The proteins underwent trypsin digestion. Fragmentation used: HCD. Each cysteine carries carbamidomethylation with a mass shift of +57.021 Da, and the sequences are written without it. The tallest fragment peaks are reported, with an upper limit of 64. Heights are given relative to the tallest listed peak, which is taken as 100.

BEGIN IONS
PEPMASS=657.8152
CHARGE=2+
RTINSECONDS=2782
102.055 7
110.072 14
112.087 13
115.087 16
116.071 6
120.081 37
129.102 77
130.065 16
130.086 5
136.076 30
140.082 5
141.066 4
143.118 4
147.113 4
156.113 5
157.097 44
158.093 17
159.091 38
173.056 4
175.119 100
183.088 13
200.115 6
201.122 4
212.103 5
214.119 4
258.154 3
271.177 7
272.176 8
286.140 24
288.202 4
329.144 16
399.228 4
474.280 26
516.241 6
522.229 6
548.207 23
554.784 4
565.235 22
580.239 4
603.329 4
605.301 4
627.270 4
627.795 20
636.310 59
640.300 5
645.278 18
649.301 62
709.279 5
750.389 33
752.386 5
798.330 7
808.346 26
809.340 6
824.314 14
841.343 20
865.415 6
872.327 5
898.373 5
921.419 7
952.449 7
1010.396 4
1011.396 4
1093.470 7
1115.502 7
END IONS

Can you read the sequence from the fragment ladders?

With m/z 657.8152 and charge 2+, the precursor has a neutral mass of 1313.616 Da.

The y series is read from the C-terminus and starts from water plus a proton (19.018):
y1 175.119: +156.101 = R
y2 288.202: +113.083 = L/I
y3 474.280: +186.078 = W
y4 603.329: +129.049 = E
y5 750.389: +147.060 = F
y6 865.415: +115.026 = D
y7 952.449: +87.034 = S
y8 1115.502: +163.053 = Y
The last y ion falls 199.12 short of MH+, which corresponds to possibly A + K

b ladder as read from the N-terminus, with a proton (1.007) as the base:
b(n) 200.115: +199.108 = possibly A + Q
b(n) 565.235: +365.120 = a stretch of undetermined residues
b(n) 841.343: +276.108 = possibly E + F
(MH+ - H2O) less the final b ion: 455.27 = a stretch of undetermined residues

What the steps support is {199.108}YSDFEWLR; they leave the rest open. I and L are not distinguished.

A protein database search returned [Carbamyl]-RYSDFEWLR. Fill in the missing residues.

The gap of 199.108 is [Carbamyl]-R, calculated 199.107.
The peptide's calculated mass is 1313.615 Da.

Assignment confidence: confident, 99%
Matched peaks:
102.055 immonium E
112.087 immonium R-NH3
120.081 immonium F
136.076 immonium Y
158.093 y1-NH3
159.091 immonium W
175.119 y1
200.115 b1
271.177 y2-NH3
288.202 y2
474.280 y3
548.207 b4-NH3
565.235 b4
603.329 y4
649.301 prec-NH3++
750.389 y5
824.314 b6-NH3
841.343 b6
865.415 y6
952.449 y7
1010.396 b7-NH3
1011.396 b7-NH3 13C
1115.502 y8